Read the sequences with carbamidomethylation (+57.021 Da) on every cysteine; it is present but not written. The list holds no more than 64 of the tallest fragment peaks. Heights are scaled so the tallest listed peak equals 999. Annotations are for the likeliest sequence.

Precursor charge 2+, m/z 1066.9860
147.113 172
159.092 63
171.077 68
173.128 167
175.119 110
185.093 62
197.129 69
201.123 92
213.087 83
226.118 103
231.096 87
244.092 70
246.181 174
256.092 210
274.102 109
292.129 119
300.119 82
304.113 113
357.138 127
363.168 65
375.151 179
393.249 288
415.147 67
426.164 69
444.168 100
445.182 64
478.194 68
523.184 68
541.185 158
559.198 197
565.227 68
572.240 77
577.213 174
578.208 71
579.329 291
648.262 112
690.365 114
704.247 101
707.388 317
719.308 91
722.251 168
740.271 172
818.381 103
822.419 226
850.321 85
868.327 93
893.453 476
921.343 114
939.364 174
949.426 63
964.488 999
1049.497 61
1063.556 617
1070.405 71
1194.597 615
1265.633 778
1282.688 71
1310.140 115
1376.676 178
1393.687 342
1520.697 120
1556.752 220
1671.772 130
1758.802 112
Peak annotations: {"y1": 147.113, "immonium W": 159.092, "internal ET-H2O": 213.087, "internal ET": 231.096, "internal DQ": 244.092, "y2": 246.181, "b3-H2O": 256.092, "b3": 274.102, "internal YQ": 292.129, "internal TSD": 304.113, "b4-H2O": 357.138, "internal YQA": 363.168, "b4": 375.151, "y3": 393.249, "b5-H2O": 444.168, "internal DYQA": 478.194, "b6-H2O": 559.198, "b6": 577.213, "y4": 579.329, "y5-NH3": 690.365, "y5": 707.388, "b7": 740.271, "y6": 822.419, "b8-H2O": 850.321, "b8": 868.327, "y7": 893.453, "b9": 939.364, "y8": 964.488, "y9": 1063.556, "b10": 1070.405, "y10": 1194.597, "y11": 1265.633, "y12-NH3": 1376.676, "y12": 1393.687, "y13": 1556.752, "y14": 1671.772, "y15": 1758.802}
Best candidate: GSETSDYQAMVAADQWFVK
Probability: 99%
Theoretical neutral mass: 2131.9521 Da; Error: +2.5 ppm; Protein: Uncharacterized protein (Esi_0317_0026, D7FWX5); Location: 133-151; Measured neutral mass: 2131.957 Da; Residues whose order the peaks leave open: G1-E3

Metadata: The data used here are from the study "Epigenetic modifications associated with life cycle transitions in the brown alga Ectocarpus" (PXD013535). Species: Ectocarpus siliculosus. Conditions of this sample: strain: Ec32; material: histones from isolated nuclei; extract: acid-extracted histones, SDS-PAGE gel band, protease digest. The proteins had been digested by trypsin. Measured on Q Exactive HF-X (HCD).